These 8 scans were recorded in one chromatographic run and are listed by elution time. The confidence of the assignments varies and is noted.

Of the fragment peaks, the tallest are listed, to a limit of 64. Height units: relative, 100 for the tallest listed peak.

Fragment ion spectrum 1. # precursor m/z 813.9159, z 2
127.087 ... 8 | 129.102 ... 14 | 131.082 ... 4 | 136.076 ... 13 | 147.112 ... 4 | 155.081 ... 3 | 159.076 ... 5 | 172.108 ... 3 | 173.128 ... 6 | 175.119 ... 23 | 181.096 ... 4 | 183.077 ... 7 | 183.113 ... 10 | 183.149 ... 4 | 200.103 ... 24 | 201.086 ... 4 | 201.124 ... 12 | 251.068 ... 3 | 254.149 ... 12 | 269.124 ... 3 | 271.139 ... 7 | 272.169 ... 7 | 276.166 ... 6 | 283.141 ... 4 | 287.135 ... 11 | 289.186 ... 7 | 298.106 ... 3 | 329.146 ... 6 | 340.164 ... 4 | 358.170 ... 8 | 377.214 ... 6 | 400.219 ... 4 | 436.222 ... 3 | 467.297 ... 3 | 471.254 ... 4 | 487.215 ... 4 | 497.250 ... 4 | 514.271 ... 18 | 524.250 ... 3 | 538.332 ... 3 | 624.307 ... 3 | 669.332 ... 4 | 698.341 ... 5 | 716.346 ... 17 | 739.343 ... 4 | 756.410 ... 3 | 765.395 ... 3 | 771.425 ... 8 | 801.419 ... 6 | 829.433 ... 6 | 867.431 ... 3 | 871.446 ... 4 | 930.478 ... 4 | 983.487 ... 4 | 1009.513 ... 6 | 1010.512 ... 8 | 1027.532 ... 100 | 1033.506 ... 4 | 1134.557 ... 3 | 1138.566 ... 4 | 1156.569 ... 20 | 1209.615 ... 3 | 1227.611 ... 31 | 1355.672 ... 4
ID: LSAQAEPTIW[Oxidation]HTTR
Probability: 70%
Runners-up: none of these - 30%
Fragment annotation: 131.082 = internal-SA-CO; 159.076 = internal-SA; 172.108 = internal-AQ-CO; 173.128 = a2+; 175.119 = y1+; 183.077 = internal-AE-H2O; 183.113 = b2-H2O+; 200.103 = internal-AQ; 201.086 = internal-AE; 201.124 = b2+; 254.149 = b3-H2O+; 269.124 = internal-SAQ-H2O; 271.139 = internal-AQA; 276.166 = y2+; 287.135 = internal-SAQ; 329.146 = internal-QAE; 358.170 = internal-SAQA; 377.214 = y3+; 400.219 = b4+; 471.254 = b5+; 497.250 = y4-NH3+; 514.271 = y4+; 669.332 = y11-H2O++; 698.341 = y5-H2O+; 716.346 = y5+; 829.433 = y6+; 930.478 = y7+; 1009.513 = y8-H2O+; 1010.512 = y8-NH3+; 1027.532 = y8+; 1138.566 = y9-H2O+; 1156.569 = y9+; 1227.611 = y10+; 1355.672 = y11+

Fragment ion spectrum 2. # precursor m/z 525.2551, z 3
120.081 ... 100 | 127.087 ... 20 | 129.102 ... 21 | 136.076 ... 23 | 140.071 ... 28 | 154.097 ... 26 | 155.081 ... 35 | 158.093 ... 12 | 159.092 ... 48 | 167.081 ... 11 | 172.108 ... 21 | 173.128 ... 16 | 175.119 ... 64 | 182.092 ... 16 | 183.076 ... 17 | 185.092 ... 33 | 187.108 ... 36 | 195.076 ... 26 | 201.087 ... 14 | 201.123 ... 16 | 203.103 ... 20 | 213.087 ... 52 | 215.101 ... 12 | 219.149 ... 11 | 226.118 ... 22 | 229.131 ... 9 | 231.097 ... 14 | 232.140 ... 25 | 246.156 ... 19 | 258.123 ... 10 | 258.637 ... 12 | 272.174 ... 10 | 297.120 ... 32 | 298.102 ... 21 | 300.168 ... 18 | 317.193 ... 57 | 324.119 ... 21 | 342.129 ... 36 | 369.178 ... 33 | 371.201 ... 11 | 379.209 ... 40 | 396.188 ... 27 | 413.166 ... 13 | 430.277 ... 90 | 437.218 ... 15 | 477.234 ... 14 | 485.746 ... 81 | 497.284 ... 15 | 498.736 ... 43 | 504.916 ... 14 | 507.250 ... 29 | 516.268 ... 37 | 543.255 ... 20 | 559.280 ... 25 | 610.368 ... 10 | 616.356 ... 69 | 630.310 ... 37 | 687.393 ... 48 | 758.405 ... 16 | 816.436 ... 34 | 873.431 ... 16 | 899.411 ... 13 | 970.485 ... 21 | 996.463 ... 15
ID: none found

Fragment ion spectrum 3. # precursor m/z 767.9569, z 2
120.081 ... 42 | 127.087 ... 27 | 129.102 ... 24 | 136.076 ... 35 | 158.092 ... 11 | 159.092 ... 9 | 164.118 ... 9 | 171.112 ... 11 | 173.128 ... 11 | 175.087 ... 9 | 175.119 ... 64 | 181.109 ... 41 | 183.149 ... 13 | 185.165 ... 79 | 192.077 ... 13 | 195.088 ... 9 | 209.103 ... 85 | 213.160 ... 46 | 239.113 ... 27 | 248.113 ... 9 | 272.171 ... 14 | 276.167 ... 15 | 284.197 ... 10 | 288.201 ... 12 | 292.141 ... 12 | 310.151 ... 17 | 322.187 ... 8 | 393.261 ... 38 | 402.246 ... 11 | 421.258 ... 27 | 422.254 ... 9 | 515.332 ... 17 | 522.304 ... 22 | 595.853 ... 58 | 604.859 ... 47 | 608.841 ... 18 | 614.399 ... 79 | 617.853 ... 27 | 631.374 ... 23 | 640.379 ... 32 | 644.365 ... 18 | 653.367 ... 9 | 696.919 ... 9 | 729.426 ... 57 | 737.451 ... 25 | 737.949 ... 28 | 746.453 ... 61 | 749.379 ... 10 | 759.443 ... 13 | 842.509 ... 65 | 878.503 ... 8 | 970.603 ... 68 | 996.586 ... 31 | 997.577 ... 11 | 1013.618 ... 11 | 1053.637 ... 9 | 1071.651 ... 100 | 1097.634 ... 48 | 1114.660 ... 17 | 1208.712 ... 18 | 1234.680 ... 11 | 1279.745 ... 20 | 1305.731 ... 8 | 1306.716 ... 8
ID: [Carbamyl]-VIAHTKIDVLNLR
Probability: 80%
Runners-up: none of these - 20%
Fragment annotation: 158.092 = y1-NH3+; 175.119 = y1+; 181.109 = internal-AH-CO; 185.165 = internal-VL-CO; 209.103 = internal-AH; 213.160 = internal-VL; 239.113 = internal-HT; 288.201 = y2+; 292.141 = internal-AHT-H2O; 310.151 = internal-AHT; 322.187 = internal-IAH; 402.246 = y3+; 515.332 = y4+; 595.853 = y10-H2O++; 604.859 = y10++; 614.399 = y5+; 631.374 = y11-H2O++; 640.379 = y11++; 696.919 = y12++; 729.426 = y6+; 759.443 = prec-NH3++; 842.509 = y7+; 970.603 = y8+; 1053.637 = y9-H2O+; 1071.651 = y9+; 1208.712 = y10+; 1279.745 = y11+

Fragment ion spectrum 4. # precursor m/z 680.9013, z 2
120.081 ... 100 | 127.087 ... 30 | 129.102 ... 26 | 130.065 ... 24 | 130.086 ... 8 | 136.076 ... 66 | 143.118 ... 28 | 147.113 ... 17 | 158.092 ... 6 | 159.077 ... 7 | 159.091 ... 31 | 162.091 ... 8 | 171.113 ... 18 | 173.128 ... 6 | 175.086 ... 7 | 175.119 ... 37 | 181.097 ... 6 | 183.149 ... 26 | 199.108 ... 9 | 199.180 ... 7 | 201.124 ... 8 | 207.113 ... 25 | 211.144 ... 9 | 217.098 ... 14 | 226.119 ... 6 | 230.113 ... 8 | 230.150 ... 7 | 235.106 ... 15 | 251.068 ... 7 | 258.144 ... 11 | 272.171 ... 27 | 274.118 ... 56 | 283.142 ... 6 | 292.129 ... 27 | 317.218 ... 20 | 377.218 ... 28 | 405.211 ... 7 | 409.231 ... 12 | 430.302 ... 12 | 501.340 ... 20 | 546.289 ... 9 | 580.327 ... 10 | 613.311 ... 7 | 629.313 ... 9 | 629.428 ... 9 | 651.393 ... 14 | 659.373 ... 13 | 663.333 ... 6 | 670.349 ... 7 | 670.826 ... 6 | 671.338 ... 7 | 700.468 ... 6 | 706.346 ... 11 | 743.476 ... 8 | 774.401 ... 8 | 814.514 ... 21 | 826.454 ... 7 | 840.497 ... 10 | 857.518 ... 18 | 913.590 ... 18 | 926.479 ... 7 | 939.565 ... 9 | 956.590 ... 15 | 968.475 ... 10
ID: FSGIVNAK[Carbamyl]AIGLK
Probability: 90%
Modified residues: carbamylation on K8 | Chemical formula: C62H105N17O17 | Calculated mass: 1359.7874 Da | Error: +0.4 ppm
Fragment annotation: 120.081 = imm F; 129.102 = y1-H2O+; 130.086 = y1-NH3+; 147.113 = y1+; 207.113 = a2+; 217.098 = b2-H2O+; 235.106 = b2+; 258.144 = internal-SGI; 274.118 = b3-H2O+; 292.129 = b3+; 317.218 = y3+; 377.218 = a4+; 405.211 = b4+; 430.302 = y4+; 501.340 = y5+; 743.476 = y7+; 840.497 = y8-NH3+; 857.518 = y8+; 939.565 = y9-NH3+; 956.590 = y9+

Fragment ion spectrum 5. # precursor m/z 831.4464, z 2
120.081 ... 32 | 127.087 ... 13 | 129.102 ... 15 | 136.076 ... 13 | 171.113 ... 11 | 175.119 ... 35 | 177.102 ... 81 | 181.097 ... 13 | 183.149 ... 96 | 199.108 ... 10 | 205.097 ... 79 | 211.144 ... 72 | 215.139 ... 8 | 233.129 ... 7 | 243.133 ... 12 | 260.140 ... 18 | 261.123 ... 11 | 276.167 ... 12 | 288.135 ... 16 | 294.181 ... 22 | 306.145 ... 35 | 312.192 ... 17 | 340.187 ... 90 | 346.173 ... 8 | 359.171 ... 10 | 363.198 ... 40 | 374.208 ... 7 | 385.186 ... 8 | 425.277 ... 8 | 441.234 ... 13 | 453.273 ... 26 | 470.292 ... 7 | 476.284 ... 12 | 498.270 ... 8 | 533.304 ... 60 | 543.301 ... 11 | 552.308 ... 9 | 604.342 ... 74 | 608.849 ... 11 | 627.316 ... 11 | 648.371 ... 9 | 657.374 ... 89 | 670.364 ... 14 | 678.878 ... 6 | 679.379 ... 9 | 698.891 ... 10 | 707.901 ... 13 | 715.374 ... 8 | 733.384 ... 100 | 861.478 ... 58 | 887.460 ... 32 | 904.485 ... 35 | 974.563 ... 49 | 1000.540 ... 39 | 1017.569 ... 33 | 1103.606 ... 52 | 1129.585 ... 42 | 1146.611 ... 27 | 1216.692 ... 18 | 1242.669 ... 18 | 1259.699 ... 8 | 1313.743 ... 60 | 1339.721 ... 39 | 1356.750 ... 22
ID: not identified

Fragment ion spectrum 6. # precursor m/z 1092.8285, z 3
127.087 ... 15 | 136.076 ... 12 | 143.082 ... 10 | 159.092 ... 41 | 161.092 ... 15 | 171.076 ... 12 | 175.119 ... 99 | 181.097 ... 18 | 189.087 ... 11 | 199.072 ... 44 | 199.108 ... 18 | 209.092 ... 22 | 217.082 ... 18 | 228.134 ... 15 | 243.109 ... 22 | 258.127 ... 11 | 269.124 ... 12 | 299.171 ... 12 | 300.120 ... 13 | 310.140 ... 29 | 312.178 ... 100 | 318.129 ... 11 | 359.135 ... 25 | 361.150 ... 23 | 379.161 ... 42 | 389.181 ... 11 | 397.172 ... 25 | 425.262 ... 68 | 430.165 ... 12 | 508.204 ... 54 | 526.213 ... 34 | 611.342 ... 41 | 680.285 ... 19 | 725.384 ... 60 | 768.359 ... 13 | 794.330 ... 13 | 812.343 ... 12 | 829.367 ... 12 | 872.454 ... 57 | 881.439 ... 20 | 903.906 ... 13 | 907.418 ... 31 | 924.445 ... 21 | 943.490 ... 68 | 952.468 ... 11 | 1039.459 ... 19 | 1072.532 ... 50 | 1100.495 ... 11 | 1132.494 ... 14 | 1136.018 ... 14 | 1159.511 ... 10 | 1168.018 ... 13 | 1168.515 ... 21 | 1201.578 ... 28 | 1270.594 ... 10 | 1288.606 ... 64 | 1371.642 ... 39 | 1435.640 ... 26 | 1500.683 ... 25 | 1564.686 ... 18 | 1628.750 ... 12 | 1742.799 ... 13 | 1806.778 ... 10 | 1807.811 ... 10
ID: EPTSEK[Carbamyl]NIAWGDVNQEM[Oxidation]SEEAFNWLHR
Probability: 90%
Modified residues: carbamylation on K6 and oxidation on M17 | Chemical formula: C141H206N40O49S | Calculated mass: 3275.4578 Da | Error: +1.8 ppm
Fragment annotation: 159.092 = imm W; 161.092 = internal-TS-CO; 171.076 = internal-TS-H2O; 175.119 = y1+; 189.087 = internal-TS; 199.072 = internal-SE-H2O; 199.108 = a2+; 209.092 = b2-H2O+; 217.082 = internal-SE; 228.134 = internal-NI; 243.109 = internal-NQ; 299.171 = internal-NIA; 300.120 = internal-TSE-H2O; 310.140 = b3-H2O+; 312.178 = y2+; 318.129 = internal-TSE; 359.135 = internal-WGD; 397.172 = b4-H2O+; 425.262 = y3+; 526.213 = b5-H2O+; 611.342 = y4+; 725.384 = y5+; 812.343 = b7-NH3+; 829.367 = b7+; 872.454 = y6+; 903.906 = y14++; 924.445 = b8-H2O+; 943.490 = y7+; 1039.459 = y17++; 1072.532 = y8+; 1100.495 = y18-CH4SO++; 1132.494 = y18++; 1136.018 = y19-CH4SO++; 1159.511 = y19-NH3++; 1168.018 = y19++; 1168.515 = y19++ isotope; 1201.578 = y9+; 1270.594 = y10-H2O+; 1288.606 = y10+; 1371.642 = y11-CH4SO+; 1435.640 = y11+; 1500.683 = y12-CH4SO+; 1564.686 = y12+; 1628.750 = y13-CH4SO+; 1742.799 = y14-CH4SO+; 1806.778 = y14+

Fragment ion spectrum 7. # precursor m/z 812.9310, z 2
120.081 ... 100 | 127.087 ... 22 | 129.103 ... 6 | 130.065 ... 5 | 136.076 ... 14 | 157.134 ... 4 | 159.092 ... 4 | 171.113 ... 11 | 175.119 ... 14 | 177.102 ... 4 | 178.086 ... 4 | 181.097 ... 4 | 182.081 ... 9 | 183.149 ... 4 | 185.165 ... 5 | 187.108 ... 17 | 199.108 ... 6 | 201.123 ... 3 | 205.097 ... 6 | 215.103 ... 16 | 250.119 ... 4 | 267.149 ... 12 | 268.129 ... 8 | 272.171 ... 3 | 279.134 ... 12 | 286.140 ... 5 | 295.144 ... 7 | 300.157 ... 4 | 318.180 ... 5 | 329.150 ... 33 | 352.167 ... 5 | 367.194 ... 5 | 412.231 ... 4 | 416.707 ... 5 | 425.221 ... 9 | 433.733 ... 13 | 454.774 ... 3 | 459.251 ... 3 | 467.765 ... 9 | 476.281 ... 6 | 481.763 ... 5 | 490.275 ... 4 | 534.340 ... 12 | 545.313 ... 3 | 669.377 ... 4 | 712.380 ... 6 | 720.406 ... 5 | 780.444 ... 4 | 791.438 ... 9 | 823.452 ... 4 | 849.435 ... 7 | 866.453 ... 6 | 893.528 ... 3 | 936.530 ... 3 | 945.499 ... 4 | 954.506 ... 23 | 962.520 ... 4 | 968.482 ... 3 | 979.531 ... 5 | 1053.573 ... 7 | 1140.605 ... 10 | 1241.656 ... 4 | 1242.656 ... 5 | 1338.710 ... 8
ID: DVAPTSVYAADFIVR via the M+1 peak
Probability: 90%
Modified residues: none | Chemical formula: C74H114N18O23 | Calculated mass: 1622.8304 Da
Fragment annotation: 120.081 = imm F; 136.076 = imm Y; 171.113 = internal-VA; 175.119 = y1+; 181.097 = internal-PT-H2O; 187.108 = a2+; 199.108 = internal-PT; 215.103 = b2+; 268.129 = b3-H2O+; 286.140 = b3+; 534.340 = y4+; 720.406 = y6+; 791.438 = y7+; 954.506 = y8+; 1053.573 = y9+; 1140.605 = y10+; 1241.656 = y11+; 1242.656 = y11+ isotope; 1338.710 = y12+

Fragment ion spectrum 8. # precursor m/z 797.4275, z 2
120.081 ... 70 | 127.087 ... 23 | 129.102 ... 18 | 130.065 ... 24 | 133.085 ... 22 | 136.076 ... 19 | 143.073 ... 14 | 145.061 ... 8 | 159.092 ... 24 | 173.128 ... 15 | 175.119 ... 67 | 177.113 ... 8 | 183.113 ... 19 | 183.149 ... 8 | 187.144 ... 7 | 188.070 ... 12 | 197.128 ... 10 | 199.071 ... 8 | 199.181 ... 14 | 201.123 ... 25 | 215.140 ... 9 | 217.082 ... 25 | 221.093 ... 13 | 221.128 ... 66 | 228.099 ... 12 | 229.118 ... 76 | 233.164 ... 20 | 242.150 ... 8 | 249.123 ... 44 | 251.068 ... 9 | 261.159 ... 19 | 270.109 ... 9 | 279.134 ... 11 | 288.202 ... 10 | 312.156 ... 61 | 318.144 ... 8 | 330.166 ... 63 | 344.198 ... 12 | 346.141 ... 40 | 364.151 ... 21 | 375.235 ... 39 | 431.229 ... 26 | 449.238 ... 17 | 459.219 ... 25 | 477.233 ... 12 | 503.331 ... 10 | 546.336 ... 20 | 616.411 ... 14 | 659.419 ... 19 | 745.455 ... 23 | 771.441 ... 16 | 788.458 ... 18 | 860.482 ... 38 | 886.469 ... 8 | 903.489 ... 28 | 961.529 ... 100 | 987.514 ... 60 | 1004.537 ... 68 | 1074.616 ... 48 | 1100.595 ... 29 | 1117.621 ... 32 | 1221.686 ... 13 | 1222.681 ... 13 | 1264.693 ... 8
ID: LDTFLTDELK[Carbamyl]SLR
Probability: 90%
Modified residues: carbamylation on K10 | Chemical formula: C70H116N18O24 | Calculated mass: 1592.8410 Da | Error: -0.3 ppm
Fragment annotation: 120.081 = imm F; 175.119 = y1+; 187.144 = internal-LT-CO; 197.128 = internal-LT-H2O; 199.071 = internal-DT-H2O; 201.123 = a2+; 215.140 = internal-LT; 217.082 = internal-DT; 221.128 = internal-TF-CO; 229.118 = b2+; 233.164 = internal-FL-CO; 249.123 = internal-TF; 261.159 = internal-FL; 288.202 = y2+; 312.156 = b3-H2O+; 330.166 = b3+; 346.141 = internal-DTF-H2O; 364.151 = internal-DTF; 375.235 = y3+; 449.238 = a4+; 459.219 = b4-H2O+; 477.233 = b4+; 546.336 = y4+; 659.419 = y5+; 771.441 = y6-NH3+; 788.458 = y6+; 886.469 = y7-NH3+; 903.489 = y7+; 987.514 = y8-NH3+; 1004.537 = y8+; 1100.595 = y9-NH3+; 1117.621 = y9+; 1264.693 = y10+

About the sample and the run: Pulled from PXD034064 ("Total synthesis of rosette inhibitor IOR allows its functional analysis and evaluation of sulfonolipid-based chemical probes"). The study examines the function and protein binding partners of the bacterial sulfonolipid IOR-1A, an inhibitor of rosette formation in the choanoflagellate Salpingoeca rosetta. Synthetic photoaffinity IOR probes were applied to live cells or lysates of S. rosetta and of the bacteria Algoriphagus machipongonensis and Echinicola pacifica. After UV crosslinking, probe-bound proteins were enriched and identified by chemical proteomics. Enzymatic digestion was performed using trypsin.